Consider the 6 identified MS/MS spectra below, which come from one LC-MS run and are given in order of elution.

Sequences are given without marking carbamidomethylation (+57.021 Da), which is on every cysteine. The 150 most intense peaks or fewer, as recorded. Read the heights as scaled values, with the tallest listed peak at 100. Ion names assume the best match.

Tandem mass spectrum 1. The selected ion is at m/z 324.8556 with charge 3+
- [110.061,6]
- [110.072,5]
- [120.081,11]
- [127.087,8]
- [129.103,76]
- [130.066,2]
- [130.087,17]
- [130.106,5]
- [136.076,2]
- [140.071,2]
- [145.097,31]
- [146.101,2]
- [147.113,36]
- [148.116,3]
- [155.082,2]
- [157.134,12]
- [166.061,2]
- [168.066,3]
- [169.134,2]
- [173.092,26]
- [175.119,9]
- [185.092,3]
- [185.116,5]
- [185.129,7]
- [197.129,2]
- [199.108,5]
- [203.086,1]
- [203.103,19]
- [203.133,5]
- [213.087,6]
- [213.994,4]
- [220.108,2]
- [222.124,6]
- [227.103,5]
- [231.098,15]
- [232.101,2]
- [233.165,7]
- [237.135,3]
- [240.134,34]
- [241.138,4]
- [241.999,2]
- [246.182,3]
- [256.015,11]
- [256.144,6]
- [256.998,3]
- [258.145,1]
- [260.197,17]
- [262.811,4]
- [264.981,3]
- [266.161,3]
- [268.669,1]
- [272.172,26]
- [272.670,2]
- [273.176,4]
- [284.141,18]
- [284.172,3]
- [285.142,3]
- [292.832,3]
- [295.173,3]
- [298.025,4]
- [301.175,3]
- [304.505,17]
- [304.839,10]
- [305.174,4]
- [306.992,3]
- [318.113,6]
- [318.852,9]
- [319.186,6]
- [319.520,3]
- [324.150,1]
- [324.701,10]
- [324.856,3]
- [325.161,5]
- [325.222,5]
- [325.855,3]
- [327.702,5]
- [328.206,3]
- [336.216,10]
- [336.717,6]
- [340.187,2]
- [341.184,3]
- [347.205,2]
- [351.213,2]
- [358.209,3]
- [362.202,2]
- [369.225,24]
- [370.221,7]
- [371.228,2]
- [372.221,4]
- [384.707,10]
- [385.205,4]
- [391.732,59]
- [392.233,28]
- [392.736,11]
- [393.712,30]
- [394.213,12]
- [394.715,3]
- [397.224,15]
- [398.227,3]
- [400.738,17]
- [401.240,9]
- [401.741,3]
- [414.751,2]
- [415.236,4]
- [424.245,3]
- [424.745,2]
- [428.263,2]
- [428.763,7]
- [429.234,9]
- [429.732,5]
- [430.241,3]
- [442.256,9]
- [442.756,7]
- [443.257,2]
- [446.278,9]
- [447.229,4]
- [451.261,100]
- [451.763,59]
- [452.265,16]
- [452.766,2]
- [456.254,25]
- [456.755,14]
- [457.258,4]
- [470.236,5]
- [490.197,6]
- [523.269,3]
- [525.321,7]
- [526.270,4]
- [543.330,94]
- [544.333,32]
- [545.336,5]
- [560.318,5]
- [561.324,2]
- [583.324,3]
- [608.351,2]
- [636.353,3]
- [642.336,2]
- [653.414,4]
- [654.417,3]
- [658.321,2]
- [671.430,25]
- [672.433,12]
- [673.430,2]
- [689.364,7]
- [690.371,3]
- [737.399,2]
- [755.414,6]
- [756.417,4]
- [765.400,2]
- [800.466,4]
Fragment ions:
y1-H2O: 129.10
y1-NH3: 130.09
y1-H2O isotope: 130.11
a2: 145.10
a2 isotope: 146.10
y1: 147.11
y1 isotope: 148.12
b2-H2O: 155.08
b2: 173.09
int. TE-CO: 203.10
int. TE-H2O: 213.09
int. TE: 231.10
int. TE isotope: 232.10
int. EK-H2O: 240.13
int. EK-H2O isotope: 241.14
int. PW-CO: 256.14
int. EK: 258.15
y2: 260.20
int. PW: 284.14
int. PW isotope: 285.14
y7 3+: 301.18
parent-H2O 3+: 318.85
parent-H2O 3+ isotope: 319.19
parent-H2O 3+ 2nd isotope: 319.52
parent 3+: 324.86
y5-NH3 2+: 327.70
y5-NH3 2+ isotope: 328.21
y5 2+: 336.22
y5 2+ isotope: 336.72
y6-H2O 2+: 391.73
y6-H2O 2+ isotope: 392.23
y6-H2O 2+ 2nd isotope: 392.74
int. PWL: 397.22
int. PWL isotope: 398.23
y6 2+: 400.74
y6 2+ isotope: 401.24
y6 2+ 2nd isotope: 401.74
y3-H2O: 428.26
y7-H2O 2+: 442.26
y7-H2O 2+ isotope: 442.76
y7-H2O 2+ 2nd isotope: 443.26
y3: 446.28
y7 2+: 451.26
y7 2+ isotope: 451.76
y7 2+ 2nd isotope: 452.27
y7 2+ 3rd isotope: 452.77
y4-H2O: 525.32
y4: 543.33
y4 isotope: 544.33
y4 2nd isotope: 545.34
y5: 671.43
y5 isotope: 672.43
y6: 800.47
Top hit: ATEKPWLK - 99%
Modifications: none | Chemical formula: C46H73N11O12 | Precursor error: +1.0 ppm | Neutral mass: 971.545 Da

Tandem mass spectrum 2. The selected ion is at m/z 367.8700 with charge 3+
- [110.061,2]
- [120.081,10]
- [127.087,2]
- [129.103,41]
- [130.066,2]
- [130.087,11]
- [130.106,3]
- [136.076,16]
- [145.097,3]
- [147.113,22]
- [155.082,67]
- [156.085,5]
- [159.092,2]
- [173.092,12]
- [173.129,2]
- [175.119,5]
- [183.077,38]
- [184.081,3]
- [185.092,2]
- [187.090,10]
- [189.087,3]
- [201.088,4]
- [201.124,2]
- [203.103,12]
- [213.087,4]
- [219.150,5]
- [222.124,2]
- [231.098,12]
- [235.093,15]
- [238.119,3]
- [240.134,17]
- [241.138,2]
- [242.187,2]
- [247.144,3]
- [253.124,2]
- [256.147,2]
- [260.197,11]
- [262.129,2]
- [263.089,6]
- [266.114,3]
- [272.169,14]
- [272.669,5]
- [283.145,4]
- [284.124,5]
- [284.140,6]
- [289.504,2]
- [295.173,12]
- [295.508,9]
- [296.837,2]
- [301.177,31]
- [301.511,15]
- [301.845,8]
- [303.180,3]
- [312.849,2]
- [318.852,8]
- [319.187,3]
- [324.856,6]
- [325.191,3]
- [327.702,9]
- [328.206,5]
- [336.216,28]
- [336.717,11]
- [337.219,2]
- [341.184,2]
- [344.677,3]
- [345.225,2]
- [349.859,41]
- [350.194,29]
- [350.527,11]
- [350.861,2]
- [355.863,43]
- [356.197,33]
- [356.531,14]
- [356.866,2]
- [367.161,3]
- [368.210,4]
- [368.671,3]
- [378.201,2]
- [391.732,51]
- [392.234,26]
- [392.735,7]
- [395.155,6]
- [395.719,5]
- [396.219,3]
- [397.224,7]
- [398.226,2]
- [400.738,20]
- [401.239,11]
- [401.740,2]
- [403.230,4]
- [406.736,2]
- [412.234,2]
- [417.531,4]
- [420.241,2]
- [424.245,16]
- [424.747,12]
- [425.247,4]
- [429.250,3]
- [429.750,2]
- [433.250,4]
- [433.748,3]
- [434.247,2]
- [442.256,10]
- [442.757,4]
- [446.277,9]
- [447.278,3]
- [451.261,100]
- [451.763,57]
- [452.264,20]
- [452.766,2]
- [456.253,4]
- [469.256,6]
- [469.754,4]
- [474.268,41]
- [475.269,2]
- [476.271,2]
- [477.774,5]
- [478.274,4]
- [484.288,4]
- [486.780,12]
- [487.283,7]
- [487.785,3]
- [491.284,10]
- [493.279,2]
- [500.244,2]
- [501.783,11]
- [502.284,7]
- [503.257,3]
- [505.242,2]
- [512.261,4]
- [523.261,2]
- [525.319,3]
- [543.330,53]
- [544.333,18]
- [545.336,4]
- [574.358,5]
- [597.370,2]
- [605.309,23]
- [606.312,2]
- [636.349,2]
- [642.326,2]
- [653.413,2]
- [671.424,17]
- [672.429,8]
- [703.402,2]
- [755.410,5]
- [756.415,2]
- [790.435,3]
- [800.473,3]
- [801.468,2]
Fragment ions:
y1-H2O: 129.10
y1-NH3: 130.09
y1-H2O isotope: 130.11
y1: 147.11
W immonium: 159.09
a2: 173.09
b2-H2O: 183.08
b2-H2O isotope: 184.08
b2: 201.09
int. TE-CO: 203.10
int. TE-H2O: 213.09
int. TE: 231.10
y2-H2O: 242.19
int. PW-CO: 256.15
y2: 260.20
y4 2+: 272.17
y4 2+ isotope: 272.67
b3-H2O: 284.12
int. PW: 284.14
y7 3+: 301.18
y7 3+ isotope: 301.51
y7 3+ 2nd isotope: 301.85
y8 3+: 324.86
y8 3+ isotope: 325.19
y5-NH3 2+: 327.70
y5-NH3 2+ isotope: 328.21
y5 2+: 336.22
y5 2+ isotope: 336.72
y5 2+ 2nd isotope: 337.22
y6-H2O 2+: 391.73
y6-H2O 2+ isotope: 392.23
y6-H2O 2+ 2nd isotope: 392.74
int. PWL: 397.22
int. PWL isotope: 398.23
y6 2+: 400.74
y6 2+ isotope: 401.24
y6 2+ 2nd isotope: 401.74
int. KPW: 412.23
y3-NH3: 429.25
y7-H2O 2+: 442.26
y7-H2O 2+ isotope: 442.76
y3: 446.28
y3 isotope: 447.28
y7 2+: 451.26
y7 2+ isotope: 451.76
y7 2+ 2nd isotope: 452.26
y7 2+ 3rd isotope: 452.77
y8-H2O 2+: 477.77
y8-H2O 2+ isotope: 478.27
y8 2+: 486.78
y8 2+ isotope: 487.28
y8 2+ 2nd isotope: 487.79
y4-H2O: 525.32
y4: 543.33
y4 isotope: 544.33
y4 2nd isotope: 545.34
y5: 671.42
y5 isotope: 672.43
y6: 800.47
Top hit: EATEKPWLK - 99%
Modifications: none | Chemical formula: C51H80N12O15 | Precursor error: +1.4 ppm | Neutral mass: 1100.588 Da

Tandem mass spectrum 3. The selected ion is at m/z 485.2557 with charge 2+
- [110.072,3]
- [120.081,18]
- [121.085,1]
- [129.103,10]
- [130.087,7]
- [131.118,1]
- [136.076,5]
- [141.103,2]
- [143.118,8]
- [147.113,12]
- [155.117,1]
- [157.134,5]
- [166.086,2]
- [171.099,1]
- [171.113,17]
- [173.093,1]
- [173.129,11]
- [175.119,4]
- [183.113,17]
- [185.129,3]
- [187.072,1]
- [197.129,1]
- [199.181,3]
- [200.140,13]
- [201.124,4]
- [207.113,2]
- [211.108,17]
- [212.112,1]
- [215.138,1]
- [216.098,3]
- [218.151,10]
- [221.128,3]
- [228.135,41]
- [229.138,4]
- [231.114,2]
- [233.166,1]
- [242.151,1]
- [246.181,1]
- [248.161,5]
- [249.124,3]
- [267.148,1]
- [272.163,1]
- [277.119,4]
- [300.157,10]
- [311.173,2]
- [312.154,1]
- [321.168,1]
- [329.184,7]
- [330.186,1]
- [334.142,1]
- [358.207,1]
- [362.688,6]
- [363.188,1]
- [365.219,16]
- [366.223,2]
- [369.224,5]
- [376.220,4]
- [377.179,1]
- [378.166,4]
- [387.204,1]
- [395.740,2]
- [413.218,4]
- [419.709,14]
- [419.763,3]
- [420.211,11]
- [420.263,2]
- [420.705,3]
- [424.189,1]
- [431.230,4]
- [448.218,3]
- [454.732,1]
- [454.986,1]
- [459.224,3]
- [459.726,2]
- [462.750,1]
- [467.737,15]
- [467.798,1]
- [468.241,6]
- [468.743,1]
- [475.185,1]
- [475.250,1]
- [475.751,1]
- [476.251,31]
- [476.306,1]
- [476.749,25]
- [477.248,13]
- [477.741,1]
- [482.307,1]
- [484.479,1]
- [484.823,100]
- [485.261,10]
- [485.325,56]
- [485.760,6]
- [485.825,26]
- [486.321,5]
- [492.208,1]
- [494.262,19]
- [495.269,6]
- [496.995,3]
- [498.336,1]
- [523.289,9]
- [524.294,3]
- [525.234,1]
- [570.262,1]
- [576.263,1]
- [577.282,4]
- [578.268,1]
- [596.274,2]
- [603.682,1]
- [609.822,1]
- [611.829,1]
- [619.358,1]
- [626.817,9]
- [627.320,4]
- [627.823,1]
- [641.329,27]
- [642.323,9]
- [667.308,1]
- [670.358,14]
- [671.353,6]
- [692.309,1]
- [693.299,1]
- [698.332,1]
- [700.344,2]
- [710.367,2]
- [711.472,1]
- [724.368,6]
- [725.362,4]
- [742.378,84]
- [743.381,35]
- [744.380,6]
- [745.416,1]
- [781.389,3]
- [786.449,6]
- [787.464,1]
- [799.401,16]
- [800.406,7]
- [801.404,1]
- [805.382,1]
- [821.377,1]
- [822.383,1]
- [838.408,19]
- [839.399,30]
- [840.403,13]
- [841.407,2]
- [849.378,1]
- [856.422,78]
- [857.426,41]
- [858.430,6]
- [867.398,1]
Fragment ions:
F immonium: 120.08
F immonium isotope: 121.09
y1-H2O: 129.10
y1-NH3: 130.09
y1: 147.11
a2: 200.14
y2-NH3: 201.12
b2-NH3: 211.11
b2-NH3 isotope: 212.11
int. NT: 216.10
y2: 218.15
int. TF-CO: 221.13
b2: 228.14
b2 isotope: 229.14
int. TF-H2O: 231.11
int. TF: 249.12
int. FE: 277.12
b3-H2O: 311.17
b3-NH3: 312.15
y5 2+: 321.17
b3: 329.18
b3 isotope: 330.19
y6-H2O 2+: 362.69
y6-H2O 2+ isotope: 363.19
y3: 365.22
y3 isotope: 366.22
int. TFE: 378.17
y7-H2O 2+: 419.71
y7-H2O 2+ isotope: 420.21
int. FEF: 424.19
b4-NH3: 459.22
b4: 476.25
int. NTFE: 492.21
y4: 494.26
y4 isotope: 495.27
int. TFEF: 525.23
y5: 641.33
y6-H2O: 724.37
y6: 742.38
y6 isotope: 743.38
y6 2nd isotope: 744.38
b7-H2O: 805.38
y7-H2O: 838.41
y7-NH3: 839.40
y7-NH3 isotope: 840.40
y7-NH3 2nd isotope: 841.41
y7: 856.42
y7 isotope: 857.43
y7 2nd isotope: 858.43
Top hit: LNTFEFAK - 99%
Modifications: none | Chemical formula: C46H68N10O13 | Precursor error: +0.1 ppm | Neutral mass: 968.497 Da

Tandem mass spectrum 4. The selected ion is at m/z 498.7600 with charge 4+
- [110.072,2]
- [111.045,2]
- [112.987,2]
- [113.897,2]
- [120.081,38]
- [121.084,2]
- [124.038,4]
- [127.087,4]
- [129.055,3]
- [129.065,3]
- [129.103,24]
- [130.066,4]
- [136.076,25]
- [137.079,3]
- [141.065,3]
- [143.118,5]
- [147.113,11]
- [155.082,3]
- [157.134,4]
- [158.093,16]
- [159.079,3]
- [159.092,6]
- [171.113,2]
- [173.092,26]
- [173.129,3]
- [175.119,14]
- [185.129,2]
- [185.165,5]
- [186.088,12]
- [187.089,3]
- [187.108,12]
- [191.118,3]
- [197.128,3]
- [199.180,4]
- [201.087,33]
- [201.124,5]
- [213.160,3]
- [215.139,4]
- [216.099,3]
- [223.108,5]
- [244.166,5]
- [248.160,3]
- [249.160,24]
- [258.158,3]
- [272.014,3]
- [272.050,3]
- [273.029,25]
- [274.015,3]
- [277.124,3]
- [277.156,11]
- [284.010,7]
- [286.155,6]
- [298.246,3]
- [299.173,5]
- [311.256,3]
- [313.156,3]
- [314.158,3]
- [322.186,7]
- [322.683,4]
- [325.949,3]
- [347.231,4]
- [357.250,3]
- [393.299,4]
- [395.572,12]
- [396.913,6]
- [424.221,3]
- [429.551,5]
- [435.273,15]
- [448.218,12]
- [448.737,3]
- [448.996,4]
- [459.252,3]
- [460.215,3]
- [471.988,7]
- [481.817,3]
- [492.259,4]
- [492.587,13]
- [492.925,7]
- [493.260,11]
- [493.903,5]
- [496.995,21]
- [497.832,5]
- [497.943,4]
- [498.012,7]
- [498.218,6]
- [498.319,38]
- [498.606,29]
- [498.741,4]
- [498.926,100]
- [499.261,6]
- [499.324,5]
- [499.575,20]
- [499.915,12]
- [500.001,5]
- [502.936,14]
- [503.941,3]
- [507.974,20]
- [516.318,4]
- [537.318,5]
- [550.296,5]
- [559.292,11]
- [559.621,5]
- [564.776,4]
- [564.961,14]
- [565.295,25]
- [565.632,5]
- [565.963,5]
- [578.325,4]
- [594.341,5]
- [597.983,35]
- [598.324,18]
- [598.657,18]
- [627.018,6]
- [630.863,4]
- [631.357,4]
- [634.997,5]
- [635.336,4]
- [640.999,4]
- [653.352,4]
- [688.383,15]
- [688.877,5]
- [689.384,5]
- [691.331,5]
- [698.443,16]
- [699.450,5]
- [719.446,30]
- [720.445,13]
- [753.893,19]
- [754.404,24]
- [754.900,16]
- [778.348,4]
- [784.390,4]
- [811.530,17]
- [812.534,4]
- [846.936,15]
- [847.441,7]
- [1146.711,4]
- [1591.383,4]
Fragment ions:
F immonium: 120.08
F immonium isotope: 121.08
Y immonium: 136.08
Y immonium isotope: 137.08
y1-NH3: 158.09
W immonium: 159.09
a2: 173.09
y1: 175.12
b2: 201.09
int. IFY: 424.22
y13 4+: 448.74
y10 3+: 459.25
y11 3+: 502.94
y12 3+: 564.96
y12 3+ isotope: 565.30
y12 3+ 2nd isotope: 565.63
y12 3+ 3rd isotope: 565.96
y13 3+: 597.98
y9 2+: 630.86
y14 3+: 641.00
y10 2+: 688.38
y11 2+: 753.89
y12 2+: 846.94
y12 2+ isotope: 847.44
Top hit: AEVWMDSYKKIFYRR - 99%
Modifications: none | Chemical formula: C93H138N24O23S | Precursor error: +1.1 ppm | Neutral mass: 1991.011 Da

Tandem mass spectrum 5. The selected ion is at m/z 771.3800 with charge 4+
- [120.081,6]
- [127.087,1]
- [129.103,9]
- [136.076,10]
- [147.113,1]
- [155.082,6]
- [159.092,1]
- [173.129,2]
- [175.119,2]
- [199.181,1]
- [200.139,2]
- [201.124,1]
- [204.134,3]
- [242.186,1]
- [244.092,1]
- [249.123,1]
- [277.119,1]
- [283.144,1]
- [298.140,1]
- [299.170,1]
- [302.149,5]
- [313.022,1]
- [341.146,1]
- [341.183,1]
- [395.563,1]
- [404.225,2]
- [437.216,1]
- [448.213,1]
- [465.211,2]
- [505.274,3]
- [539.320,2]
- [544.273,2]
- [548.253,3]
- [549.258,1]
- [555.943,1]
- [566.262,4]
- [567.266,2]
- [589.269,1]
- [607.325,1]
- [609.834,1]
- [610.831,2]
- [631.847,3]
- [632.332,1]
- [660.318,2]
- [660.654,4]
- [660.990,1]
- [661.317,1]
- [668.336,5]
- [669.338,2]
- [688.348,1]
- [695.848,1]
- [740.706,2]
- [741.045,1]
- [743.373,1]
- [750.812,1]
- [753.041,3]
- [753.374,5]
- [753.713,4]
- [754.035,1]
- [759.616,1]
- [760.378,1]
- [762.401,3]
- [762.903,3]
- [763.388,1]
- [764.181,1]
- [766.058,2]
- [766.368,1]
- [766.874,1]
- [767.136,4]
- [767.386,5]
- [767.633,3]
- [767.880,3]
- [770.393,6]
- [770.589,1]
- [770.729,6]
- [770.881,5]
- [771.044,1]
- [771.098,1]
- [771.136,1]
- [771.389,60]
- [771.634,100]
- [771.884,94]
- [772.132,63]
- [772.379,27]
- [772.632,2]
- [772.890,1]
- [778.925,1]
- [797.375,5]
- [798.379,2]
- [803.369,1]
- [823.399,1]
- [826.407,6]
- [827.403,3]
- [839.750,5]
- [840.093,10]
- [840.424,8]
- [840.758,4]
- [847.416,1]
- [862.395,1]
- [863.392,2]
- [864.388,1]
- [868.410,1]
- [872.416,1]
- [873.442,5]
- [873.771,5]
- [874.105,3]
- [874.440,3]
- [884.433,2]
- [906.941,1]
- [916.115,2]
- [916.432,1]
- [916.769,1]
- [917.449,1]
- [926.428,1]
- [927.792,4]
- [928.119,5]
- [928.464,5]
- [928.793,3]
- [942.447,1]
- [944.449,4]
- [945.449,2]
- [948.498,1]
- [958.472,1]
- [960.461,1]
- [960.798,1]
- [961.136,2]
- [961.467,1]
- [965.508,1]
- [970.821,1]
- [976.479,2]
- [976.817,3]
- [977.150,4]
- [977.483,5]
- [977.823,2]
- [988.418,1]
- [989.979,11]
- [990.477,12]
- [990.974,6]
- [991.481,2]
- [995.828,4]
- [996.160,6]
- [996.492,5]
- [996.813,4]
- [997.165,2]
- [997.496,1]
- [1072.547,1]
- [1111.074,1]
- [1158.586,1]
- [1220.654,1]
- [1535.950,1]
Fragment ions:
F immonium: 120.08
a2: 127.09
y1-H2O: 129.10
Y immonium: 136.08
y1: 147.11
b2: 155.08
W immonium: 159.09
y2: 204.13
int. LK: 242.19
int. QD: 244.09
int. PAE: 298.14
b3: 302.15
int. PQD: 341.15
a4: 437.22
b4: 465.21
int. PAELK: 539.32
y6: 544.27
b5-H2O: 548.25
b5-H2O isotope: 549.26
b5: 566.26
b5 isotope: 567.27
y18 3+: 660.32
y18 3+ isotope: 660.65
y18 3+ 2nd isotope: 660.99
y20 3+: 740.71
y20 3+ isotope: 741.05
b19 3+: 753.04
b19 3+ isotope: 753.37
b19 3+ 2nd isotope: 753.71
y15-NH3 2+: 766.37
parent-H2O 4+: 766.87
parent-NH3 4+: 767.14
parent-NH3 4+ isotope: 767.39
parent-NH3 4+ 2nd isotope: 767.63
parent-NH3 4+ 3rd isotope: 767.88
b21 3+: 823.40
y9: 826.41
y9 isotope: 827.40
y23 3+: 839.75
b8: 863.39
y24 3+: 873.44
y24 3+ isotope: 873.77
y24 3+ 2nd isotope: 874.11
y24 3+ 3rd isotope: 874.44
y25 3+: 927.79
y25 3+ isotope: 928.12
b9-H2O: 958.47
b26 3+: 960.46
b26 3+ isotope: 960.80
b26 3+ 2nd isotope: 961.14
b26 3+ 3rd isotope: 961.47
b9: 976.48
y18 2+: 989.98
y18 2+ isotope: 990.48
y18 2+ 2nd isotope: 990.97
y18 2+ 3rd isotope: 991.48
y27 3+: 995.83
y27 3+ isotope: 996.16
y27 3+ 2nd isotope: 996.49
Top hit: PGFYTPAELKPFWERPPQDPNAPGADGK - 90%
Modifications: none | Chemical formula: C143H204N36O41 | Precursor error: -2.5 ppm | Neutral mass: 3081.491 Da

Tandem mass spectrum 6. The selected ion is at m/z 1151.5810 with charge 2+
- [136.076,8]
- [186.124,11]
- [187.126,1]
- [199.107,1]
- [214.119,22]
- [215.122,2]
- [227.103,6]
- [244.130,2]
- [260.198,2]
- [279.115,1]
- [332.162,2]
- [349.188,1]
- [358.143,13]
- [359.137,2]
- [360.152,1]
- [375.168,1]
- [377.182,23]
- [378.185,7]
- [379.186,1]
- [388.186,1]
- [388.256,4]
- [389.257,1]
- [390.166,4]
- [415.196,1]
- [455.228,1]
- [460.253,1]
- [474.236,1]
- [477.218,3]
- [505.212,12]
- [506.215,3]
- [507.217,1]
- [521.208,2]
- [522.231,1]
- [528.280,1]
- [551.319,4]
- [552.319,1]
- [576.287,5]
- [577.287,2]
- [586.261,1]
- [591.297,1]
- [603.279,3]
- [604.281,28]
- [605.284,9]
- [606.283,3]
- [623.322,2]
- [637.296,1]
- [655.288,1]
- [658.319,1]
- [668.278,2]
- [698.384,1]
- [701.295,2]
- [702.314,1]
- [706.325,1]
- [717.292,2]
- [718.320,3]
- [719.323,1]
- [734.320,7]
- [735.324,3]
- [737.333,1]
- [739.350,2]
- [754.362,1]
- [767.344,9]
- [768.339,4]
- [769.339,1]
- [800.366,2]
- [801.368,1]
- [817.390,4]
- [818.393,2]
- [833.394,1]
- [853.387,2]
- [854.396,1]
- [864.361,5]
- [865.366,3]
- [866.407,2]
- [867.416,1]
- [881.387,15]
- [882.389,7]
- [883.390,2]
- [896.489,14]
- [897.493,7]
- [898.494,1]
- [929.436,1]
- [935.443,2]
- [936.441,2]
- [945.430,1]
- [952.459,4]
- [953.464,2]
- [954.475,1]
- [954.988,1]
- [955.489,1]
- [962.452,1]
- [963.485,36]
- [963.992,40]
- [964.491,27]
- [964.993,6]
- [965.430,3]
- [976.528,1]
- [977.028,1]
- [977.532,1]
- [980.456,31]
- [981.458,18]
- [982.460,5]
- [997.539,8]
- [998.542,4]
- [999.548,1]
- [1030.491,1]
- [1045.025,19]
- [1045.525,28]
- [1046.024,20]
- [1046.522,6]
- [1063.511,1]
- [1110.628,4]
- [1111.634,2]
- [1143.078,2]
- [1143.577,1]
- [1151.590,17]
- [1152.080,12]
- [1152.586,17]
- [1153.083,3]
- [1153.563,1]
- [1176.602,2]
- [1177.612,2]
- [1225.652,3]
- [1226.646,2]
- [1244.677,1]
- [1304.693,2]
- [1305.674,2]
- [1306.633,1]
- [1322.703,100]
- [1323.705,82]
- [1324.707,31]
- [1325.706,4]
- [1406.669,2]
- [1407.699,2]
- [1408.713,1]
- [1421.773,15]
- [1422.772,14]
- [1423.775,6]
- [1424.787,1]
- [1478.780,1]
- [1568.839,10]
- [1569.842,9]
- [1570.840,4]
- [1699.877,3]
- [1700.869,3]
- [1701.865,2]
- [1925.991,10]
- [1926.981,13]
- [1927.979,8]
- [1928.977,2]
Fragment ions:
Y immonium: 136.08
a2: 186.12
a2 isotope: 187.13
int. TP: 199.11
b2: 214.12
b2 isotope: 215.12
int. PE: 227.10
y2: 260.20
int. MF: 279.12
a3: 349.19
int. PEM: 358.14
b3-NH3: 360.15
b3: 377.18
int. MFV: 378.19
int. MFV isotope: 379.19
y4: 388.26
y4 isotope: 389.26
int. YPE: 390.17
b4: 474.24
int. PEMF: 505.21
int. PEMF isotope: 506.22
int. PEMF 2nd isotope: 507.22
int. YPEM: 521.21
y5: 551.32
y5 isotope: 552.32
b5: 603.28
int. PEMFV: 604.28
int. PEMFV isotope: 605.28
int. PEMFV 2nd isotope: 606.28
int. PTFYGA: 637.30
y6: 698.38
a6: 706.33
b6-NH3: 717.29
b6: 734.32
b6 isotope: 735.32
a7: 853.39
a7 isotope: 854.40
b7-NH3: 864.36
b7-NH3 isotope: 865.37
b7: 881.39
b7 isotope: 882.39
b7 2nd isotope: 883.39
y8: 896.49
y8 isotope: 897.49
y8 2nd isotope: 898.49
a8: 952.46
a8 isotope: 953.46
a8 2nd isotope: 954.48
b8-H2O: 962.45
y17 2+: 963.49
y17 2+ isotope: 963.99
y17 2+ 2nd isotope: 964.49
y17 2+ 3rd isotope: 964.99
b8: 980.46
b8 isotope: 981.46
b8 2nd isotope: 982.46
y9: 997.54
y9 isotope: 998.54
y9 2nd isotope: 999.55
y18 2+: 1045.03
y18 2+ isotope: 1045.53
y18 2+ 2nd isotope: 1046.02
y18 2+ 3rd isotope: 1046.52
y10: 1110.63
y10 isotope: 1111.63
y11: 1225.65
y11 isotope: 1226.65
y12-H2O: 1304.69
y12-NH3: 1305.67
y12: 1322.70
y12 isotope: 1323.71
y12 2nd isotope: 1324.71
y12 3rd isotope: 1325.71
b12: 1406.67
y13: 1421.77
y13 isotope: 1422.77
y13 2nd isotope: 1423.78
y13 3rd isotope: 1424.79
y14: 1568.84
y14 isotope: 1569.84
y14 2nd isotope: 1570.84
y15: 1699.88
y15 isotope: 1700.87
y15 2nd isotope: 1701.87
y17: 1925.99
y17 isotope: 1926.98
y17 2nd isotope: 1927.98
y17 3rd isotope: 1928.98
Top hit: NVYPEMFVPDLTPTFYGAIK - 99%
Modifications: none | Chemical formula: C110H160N22O30S | Precursor error: +3.6 ppm | Neutral mass: 2301.147 Da

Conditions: Species sampled: Homo sapiens. Tandem mass spectra were obtained by HCD.